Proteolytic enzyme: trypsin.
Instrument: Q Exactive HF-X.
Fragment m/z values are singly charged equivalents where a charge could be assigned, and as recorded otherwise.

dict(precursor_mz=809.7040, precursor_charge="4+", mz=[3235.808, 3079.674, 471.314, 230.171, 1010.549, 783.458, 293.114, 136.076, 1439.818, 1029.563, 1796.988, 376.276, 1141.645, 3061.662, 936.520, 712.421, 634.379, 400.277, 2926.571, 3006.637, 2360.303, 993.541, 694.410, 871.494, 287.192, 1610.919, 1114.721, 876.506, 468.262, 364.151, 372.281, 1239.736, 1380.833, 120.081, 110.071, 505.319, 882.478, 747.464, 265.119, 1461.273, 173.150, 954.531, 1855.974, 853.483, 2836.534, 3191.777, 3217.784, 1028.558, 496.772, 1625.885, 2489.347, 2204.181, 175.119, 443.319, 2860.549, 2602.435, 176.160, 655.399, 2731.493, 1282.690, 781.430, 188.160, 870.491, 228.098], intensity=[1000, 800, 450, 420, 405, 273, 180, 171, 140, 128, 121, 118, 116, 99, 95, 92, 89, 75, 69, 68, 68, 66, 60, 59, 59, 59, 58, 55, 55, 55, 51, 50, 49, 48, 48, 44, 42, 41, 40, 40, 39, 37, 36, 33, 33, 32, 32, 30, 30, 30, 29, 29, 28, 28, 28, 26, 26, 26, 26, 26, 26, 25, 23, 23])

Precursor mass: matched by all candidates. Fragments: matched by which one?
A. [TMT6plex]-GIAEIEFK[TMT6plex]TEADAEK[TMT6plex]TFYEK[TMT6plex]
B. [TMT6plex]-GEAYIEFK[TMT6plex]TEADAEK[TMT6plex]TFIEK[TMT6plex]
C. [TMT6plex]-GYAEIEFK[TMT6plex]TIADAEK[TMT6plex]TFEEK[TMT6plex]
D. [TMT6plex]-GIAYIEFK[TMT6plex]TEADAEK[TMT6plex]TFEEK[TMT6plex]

Chosen: D ([TMT6plex]-GIAYIEFK[TMT6plex]TEADAEK[TMT6plex]TFEEK[TMT6plex]).

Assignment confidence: 0.99
Assignments: [(3235.808, "precursor"), (471.314, "b3"), (230.171, "whole tag"), (136.076, "imm Y"), (1439.818, "y8"), (1796.988, "b12"), (376.276, "y1"), (634.379, "b4"), (400.277, "b2"), (2360.303, "y14"), (287.192, "b1"), (1610.919, "b10"), (876.506, "b6"), (372.281, "a2"), (1239.736, "y6"), (1380.833, "b8"), (120.081, "imm F"), (505.319, "y2"), (882.478, "y5"), (747.464, "b5"), (1855.974, "y12"), (2836.534, "y18"), (1625.885, "y10"), (2489.347, "y15"), (443.319, "a3"), (2860.549, "b19"), (2602.435, "b17"), (2731.493, "b18"), (781.430, "y4")]